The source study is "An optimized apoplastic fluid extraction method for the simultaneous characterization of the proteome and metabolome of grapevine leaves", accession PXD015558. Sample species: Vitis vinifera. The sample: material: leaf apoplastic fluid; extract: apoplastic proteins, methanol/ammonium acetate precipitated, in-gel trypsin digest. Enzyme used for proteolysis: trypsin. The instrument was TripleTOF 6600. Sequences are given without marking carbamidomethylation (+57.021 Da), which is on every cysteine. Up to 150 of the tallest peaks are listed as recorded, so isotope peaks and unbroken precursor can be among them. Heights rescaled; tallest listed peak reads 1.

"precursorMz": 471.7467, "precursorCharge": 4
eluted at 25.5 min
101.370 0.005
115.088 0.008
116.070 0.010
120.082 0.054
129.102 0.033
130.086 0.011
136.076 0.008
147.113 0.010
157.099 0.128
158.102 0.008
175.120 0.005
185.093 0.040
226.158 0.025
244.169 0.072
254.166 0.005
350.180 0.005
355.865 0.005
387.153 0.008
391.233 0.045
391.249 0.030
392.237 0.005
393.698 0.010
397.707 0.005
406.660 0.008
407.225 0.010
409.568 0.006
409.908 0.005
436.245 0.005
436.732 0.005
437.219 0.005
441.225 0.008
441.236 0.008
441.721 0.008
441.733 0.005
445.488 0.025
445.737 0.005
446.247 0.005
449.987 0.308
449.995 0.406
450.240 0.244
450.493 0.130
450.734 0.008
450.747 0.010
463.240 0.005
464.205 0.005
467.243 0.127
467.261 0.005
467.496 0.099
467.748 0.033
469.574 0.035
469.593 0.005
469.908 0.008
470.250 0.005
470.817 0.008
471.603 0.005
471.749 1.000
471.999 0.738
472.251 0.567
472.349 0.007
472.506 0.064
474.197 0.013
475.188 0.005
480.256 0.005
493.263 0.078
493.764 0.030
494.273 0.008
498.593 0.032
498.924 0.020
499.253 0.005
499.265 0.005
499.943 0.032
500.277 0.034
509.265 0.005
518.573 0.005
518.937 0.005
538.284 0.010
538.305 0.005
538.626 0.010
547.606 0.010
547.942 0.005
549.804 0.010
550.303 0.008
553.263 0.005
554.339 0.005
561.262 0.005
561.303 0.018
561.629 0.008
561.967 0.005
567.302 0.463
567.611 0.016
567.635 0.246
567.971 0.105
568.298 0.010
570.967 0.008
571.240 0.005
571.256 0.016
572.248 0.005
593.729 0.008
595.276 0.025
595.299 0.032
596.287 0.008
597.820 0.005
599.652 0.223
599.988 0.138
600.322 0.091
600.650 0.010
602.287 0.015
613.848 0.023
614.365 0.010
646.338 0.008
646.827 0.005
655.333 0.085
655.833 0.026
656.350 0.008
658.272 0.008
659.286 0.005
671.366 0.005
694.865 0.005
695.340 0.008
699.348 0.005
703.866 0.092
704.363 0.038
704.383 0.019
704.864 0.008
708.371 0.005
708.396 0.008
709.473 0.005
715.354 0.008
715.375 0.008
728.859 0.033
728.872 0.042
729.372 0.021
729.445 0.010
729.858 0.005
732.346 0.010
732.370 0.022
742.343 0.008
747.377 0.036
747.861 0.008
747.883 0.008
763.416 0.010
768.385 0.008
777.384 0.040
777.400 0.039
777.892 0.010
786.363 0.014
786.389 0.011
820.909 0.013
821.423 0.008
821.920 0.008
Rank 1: SPSDRDKLPRPEDFPK
Confidence in the match: 99%
Elemental formula: C82H130N24O27
Monoisotopic mass: 1882.9537 Da
Error: +2.1 ppm
Matched intensity: 77%
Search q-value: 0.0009
Fragment annotation: immonium F at 120.082 | y1-H2O at 129.102 | y1-NH3 at 130.086 | y1 at 147.113 | a2 at 157.099 | a2 13C at 158.102 | b2 at 185.093 | y2-H2O at 226.158 | y2 at 244.169 | internal-PR at 254.166 | b4 at 387.153 | y3 at 391.233 | y3 13C at 392.237 | b7++ at 393.698 | y10+++ at 409.568 | y10+++ 13C at 409.908 | b8-H2O++ at 441.225 | b8-NH3++ at 441.721 | b8-H2O++ 13C at 441.733 | y15++++ at 449.987 | b8++ at 450.240 | b8++ 13C at 450.734 | b8++ 13C at 450.747 | precursor-H2O++++ at 467.243 | precursor-NH3++++ at 467.496 | precursor-NH3++++ 13C at 467.748 | precursor++++ at 471.749 | precursor++++ 13C at 471.999 | precursor++++ 13C2 at 472.251 | precursor++++ 13C3 at 472.506 | internal-SDRD at 474.197 | internal-PRPE at 480.256 | y8++ at 493.263 | y8++ 13C at 493.764 | y8++ 13C2 at 494.273 | b13+++ at 498.593 | b13+++ 13C at 498.924 | b13+++ 13C2 at 499.253 | b13+++ 13C2 at 499.265 | y12+++ at 499.943 | y12+++ 13C at 500.277 | y13+++ at 538.284 | y13+++ 13C at 538.626 | b14+++ at 547.606 | b14+++ 13C at 547.942 | y9++ at 549.804 | y9++ 13C at 550.303 | y14+++ at 567.302 | y14+++ 13C at 567.635 | y14+++ 13C2 at 567.971 | y14+++ 13C3 at 568.298 | internal-PSDRD at 571.256 | y15+++ at 599.652 | y15+++ 13C at 599.988 | y15+++ 13C2 at 600.322 | y15+++ 13C3 at 600.650 | y10++ at 613.848 | b6 at 658.272 | b6 13C at 659.286 | y11++ at 671.366 | internal-PSDRDK at 699.348 | y6 at 732.346 | b13++ at 747.377 | b13++ 13C at 747.883 | b7-H2O at 768.385 | b7 at 786.363 | b14++ at 820.909 | b14++ 13C at 821.423 | b14++ 13C2 at 821.920